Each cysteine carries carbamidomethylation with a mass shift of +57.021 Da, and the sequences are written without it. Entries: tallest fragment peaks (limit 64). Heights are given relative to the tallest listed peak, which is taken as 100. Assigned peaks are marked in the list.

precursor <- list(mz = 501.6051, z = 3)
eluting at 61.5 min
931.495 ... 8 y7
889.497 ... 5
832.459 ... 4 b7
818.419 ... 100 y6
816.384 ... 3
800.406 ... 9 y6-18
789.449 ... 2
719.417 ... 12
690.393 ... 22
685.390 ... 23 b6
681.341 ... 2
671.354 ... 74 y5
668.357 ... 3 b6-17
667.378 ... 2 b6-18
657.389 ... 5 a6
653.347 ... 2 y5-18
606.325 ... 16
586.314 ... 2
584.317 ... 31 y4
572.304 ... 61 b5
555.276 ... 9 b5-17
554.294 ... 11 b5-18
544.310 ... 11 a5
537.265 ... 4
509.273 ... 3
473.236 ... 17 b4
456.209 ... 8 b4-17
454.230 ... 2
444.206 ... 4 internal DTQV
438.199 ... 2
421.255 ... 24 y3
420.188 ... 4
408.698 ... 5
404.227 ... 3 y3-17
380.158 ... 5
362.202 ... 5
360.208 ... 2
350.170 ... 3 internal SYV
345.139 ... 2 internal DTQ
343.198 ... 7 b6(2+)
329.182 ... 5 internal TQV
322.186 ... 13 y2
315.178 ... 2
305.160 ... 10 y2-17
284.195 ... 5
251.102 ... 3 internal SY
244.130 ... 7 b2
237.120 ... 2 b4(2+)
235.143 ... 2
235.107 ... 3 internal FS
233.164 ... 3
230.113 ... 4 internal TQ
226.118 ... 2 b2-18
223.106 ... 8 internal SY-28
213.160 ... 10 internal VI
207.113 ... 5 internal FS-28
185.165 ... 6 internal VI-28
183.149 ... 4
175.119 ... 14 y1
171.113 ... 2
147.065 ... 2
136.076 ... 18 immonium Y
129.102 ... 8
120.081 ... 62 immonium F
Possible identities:
* KDTQVIFSYVFR (confidence 99%)
Bonds covered: 9 of 11
Apparently also in the isolation window: LGLIPFTGGK (2+), giving b2 171.113, b3 284.195, y4 362.202, y5 509.273, y6 606.325

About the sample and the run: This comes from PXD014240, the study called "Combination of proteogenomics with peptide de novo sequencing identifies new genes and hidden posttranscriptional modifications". Sample organism: Sordaria macrospora. Conditions of this sample: strain: R19027 (wild type); genotype: wild type; genome: PRJNA391581; material: mycelium; time: 7 days; medium: BMM liquid medium; method: trypsin digestion, pH 8. Digestion was done with trypsin.